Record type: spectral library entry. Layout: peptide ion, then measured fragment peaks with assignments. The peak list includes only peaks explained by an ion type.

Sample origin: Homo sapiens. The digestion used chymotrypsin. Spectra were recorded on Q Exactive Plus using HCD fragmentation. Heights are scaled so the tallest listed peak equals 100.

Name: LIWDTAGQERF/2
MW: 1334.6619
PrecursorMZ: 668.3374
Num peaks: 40
101.071 3 Q immonium
120.081 12 F immonium
159.091 71 W immonium
166.086 3 y1
173.092 2 internal TA
186.087 2 internal GQ
199.180 100 a2
217.081 2 internal DT
227.175 23 b2
272.176 2 internal IW-CO
274.118 2 internal WD-CO
300.171 4 internal IW
302.112 14 internal WD
322.186 9 y2
385.150 4 internal WDT-H2O
395.694 3 y7-H2O^2
403.160 7 internal WDT
413.254 2 b3
415.196 3 internal IWD
451.228 6 y3
453.211 2 y8-H2O^2
528.284 2 b4
546.247 3 y9-H2O^2
546.741 11 y9-NH3^2
555.254 3 y9^2
579.288 6 y4
619.285 2 y5-NH3
629.331 2 b5
636.306 37 y5
690.323 2 y6-NH3
707.346 35 y6
790.388 2 y7-H2O
791.374 3 y7-NH3
808.392 64 y7
905.409 5 y8-H2O
906.401 4 y8-NH3
923.419 57 y8
1091.484 6 y9-H2O
1109.498 99 y9
1222.586 3 y10
Confidence: 99%